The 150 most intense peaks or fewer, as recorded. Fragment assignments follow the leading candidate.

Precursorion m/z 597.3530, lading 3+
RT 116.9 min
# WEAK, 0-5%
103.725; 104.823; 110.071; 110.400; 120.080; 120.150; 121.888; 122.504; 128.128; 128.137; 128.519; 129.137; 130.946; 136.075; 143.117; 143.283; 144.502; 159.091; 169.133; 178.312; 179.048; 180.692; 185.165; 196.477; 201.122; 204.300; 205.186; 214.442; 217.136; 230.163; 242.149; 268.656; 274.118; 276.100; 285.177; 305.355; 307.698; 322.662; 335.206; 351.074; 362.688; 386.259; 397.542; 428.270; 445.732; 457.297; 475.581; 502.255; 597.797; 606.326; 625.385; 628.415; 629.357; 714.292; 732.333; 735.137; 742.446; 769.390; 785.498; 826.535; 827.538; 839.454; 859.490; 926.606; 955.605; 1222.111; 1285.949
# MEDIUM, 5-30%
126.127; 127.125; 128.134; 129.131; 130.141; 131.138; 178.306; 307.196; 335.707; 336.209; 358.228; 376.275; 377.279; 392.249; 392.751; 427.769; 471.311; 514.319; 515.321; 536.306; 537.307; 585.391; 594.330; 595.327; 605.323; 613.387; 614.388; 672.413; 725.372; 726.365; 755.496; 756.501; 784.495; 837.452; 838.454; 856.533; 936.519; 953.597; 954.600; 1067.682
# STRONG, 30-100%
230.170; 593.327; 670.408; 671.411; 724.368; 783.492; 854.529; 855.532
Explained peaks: y1 +K[+229.1629] (376.275), y2 +C[+57.0215] (536.306), y2^2 (268.656), y3 +G (593.327), y4 +M (724.368), y4^2 (362.688), y5 +I (837.452), y6 +V (936.519), b3 +[+229.1629]-GLG (457.297), b4 +G (514.319), b5 +V (613.387), b6 +G (670.408), b7 +L (783.492), b8 +A (854.529), b9 +V (953.597), a5 (585.391), a7 (755.496), a8 (826.535), int GLA (242.149), intact tag (230.170), reporter ion (126.127), reporter ion (127.125), reporter ion (128.128), reporter ion (128.134), reporter ion (128.137), reporter ion (129.131), reporter ion (129.137), reporter ion (130.141), reporter ion (131.138), y1 iso1 (377.279), b4 iso1 (515.321), y2 iso1 (537.307), y3 iso1 (594.330), b5 iso1 (614.388), b6 iso1 (671.411), b6 iso2 (672.413), y4 iso1 (725.372), a7 iso1 (756.501), b7 iso1 (784.495), b7 iso2 (785.498), y5 iso1 (838.454), y5 iso2 (839.454), b8 iso1 (855.532), b8 iso2 (856.533), b9 iso1 (954.600), b9 iso2 (955.605)
Candidate sequences:
#1 [+229.1629]-GLGGVGLAVIMGC[+57.0215]K[+229.1629], almost certain, 99%
Calculated monoisotopic mass: 1789.0360 Da
Mass error: +0.7 ppm
Matched intensity: 77%
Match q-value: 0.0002
From protein: Alcohol dehydrogenase class-3 (Adh5, P28474)
Location: 199-212
Observed mass: 1789.037 Da
Termini: one end was not made by the enzyme

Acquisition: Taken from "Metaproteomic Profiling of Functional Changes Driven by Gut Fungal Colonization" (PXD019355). Sample: Mus musculus. Recorded for this sample: material: jejunal tissue. Digest: trypsin. Spectra from Orbitrap Fusion Lumos, fragmentation method HCD.